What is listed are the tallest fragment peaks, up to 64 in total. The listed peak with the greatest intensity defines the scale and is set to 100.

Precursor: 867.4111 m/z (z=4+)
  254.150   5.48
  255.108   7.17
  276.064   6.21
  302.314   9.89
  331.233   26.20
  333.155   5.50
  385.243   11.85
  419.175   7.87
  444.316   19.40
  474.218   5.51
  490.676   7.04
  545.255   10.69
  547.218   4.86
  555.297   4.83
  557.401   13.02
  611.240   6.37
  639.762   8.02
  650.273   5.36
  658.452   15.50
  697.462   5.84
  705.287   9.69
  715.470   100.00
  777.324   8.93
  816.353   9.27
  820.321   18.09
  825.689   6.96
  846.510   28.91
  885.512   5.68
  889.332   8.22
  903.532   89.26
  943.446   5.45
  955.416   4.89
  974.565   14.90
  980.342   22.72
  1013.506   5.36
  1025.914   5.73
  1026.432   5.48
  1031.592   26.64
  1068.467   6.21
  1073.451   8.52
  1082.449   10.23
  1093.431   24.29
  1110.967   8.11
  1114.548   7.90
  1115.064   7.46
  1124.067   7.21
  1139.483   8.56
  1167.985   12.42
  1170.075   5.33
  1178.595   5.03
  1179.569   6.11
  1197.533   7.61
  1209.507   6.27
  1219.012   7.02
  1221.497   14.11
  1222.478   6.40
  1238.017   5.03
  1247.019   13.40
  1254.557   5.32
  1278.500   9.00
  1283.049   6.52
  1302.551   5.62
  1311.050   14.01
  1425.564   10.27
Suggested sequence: KESEAC[+57.0215]DC[+57.0215]LQGFQIC[+57.0215]HSLGGGTGAGMGTLLIAK
Posterior probability: 0.99
Mods: carbamidomethylation on C6, carbamidomethylation on C8 and carbamidomethylation on C15
Molecular formula: C144H236N42O49S4
Calculated mass: 3465.6149 Da
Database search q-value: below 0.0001
Protein match: Tubulin beta chain (QR46_4886, A0A132NM57)
Precursor neutral mass: 3465.615 Da
Identified fragments: 276.064 -> int(C[+57.0215]D); 331.233 -> y3; 333.155 -> int(QGF); 385.243 -> int(GTLL); 444.316 -> y4; 474.218 -> b4; 490.676 -> b8^2; 545.255 -> b5; 547.218 -> b9^2; 557.401 -> y5; 611.240 -> b10^2; 639.762 -> b11^2; 658.452 -> y6; 697.462 -> y7-H2O; 705.287 -> b6; 715.470 -> y7; 777.324 -> b13^2; 820.321 -> b7; 846.510 -> y8; 885.512 -> y9-H2O; 903.532 -> y9; 974.565 -> y10; 980.342 -> b8; 1025.914 -> b17^2; 1031.592 -> y11; 1073.451 -> b18-H2O^2; 1082.449 -> b18^2; 1093.431 -> b9; 1110.967 -> b19^2; 1114.548 -> y23-H2O^2; 1115.064 -> y23-NH3^2; 1139.483 -> b20^2; 1167.985 -> b21^2; 1178.595 -> y24-H2O^2; 1209.507 -> b22-H2O^2; 1221.497 -> b10; 1238.017 -> b23-H2O^2; 1247.019 -> b23^2; 1278.500 -> b11; 1302.551 -> b25-NH3^2; 1311.050 -> b25^2; 1425.564 -> b12

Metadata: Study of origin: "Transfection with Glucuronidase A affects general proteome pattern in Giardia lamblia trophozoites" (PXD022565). The sample derives from Giardia duodenalis assemblage B. Conditions of this sample: strain: WBC6; material: trophozoites; genotype: wild type (untransfected); medium: modified TYI-S-33. Enzyme used for proteolysis: trypsin. Mass spectrometer: Q Exactive HF. Fragmentation method: HCD.